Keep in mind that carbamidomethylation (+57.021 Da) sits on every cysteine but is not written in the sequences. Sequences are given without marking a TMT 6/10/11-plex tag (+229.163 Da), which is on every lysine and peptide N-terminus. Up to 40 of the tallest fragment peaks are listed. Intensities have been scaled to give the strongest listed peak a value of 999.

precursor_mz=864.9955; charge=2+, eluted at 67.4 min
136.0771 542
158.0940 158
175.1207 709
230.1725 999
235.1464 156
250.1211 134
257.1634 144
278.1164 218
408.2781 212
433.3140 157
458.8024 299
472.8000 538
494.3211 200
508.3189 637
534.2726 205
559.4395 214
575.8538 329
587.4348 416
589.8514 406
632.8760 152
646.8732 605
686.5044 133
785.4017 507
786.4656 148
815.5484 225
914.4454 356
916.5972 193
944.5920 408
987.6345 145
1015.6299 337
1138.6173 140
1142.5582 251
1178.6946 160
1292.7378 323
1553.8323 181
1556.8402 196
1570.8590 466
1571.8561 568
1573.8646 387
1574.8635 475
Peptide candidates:
1. KVEEAYNYVR: very strong
PTMs: only the fixed ones; Precursor error: +8.8 ppm; Matched intensity: 65%; Cleavages seen: 8 of 9; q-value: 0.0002; Protein match: Small ribosomal subunit protein uS2 (rpsB, B8FRG5); Location: 49-58; Precursor neutral mass: 1727.976 Da; Residues whose order the peaks leave open: Y8-V9
Explained peaks: 175.1207 -> y1 +R; 785.4017 -> y6; 914.4454 -> y7 +E; 1142.5582 -> y9 +VE; 587.4348 -> b1 +K; 686.5044 -> b2 +V; 815.5484 -> b3 +E; 944.5920 -> b4 +E; 1015.6299 -> b5 +A; 508.3189 -> b5²⁺; 1178.6946 -> b6 +Y; 589.8514 -> b6²⁺; 1292.7378 -> b7 +N; 646.8732 -> b7²⁺; 158.0940 -> y1-NH3; 257.1634 -> y2-NH3; 534.2726 -> y4-NH3; 559.4395 -> a1; 916.5972 -> a4; 987.6345 -> a5; 250.1211 -> internal YN-CO; 278.1164 -> internal YN; 136.0771 -> Imm-Y; 230.1725 -> tag ion

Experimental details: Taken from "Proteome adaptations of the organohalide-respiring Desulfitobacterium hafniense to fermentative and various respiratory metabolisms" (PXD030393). Sample species: Desulfitobacterium hafniense DCB-2. Conditions of this sample: strain: DCB-2; material: cells; extract: OFF-Gel peptide fraction; fraction: 07. The proteins had been digested by trypsin. The instrument was Orbitrap Fusion Lumos, and the fragmentation method was HCD.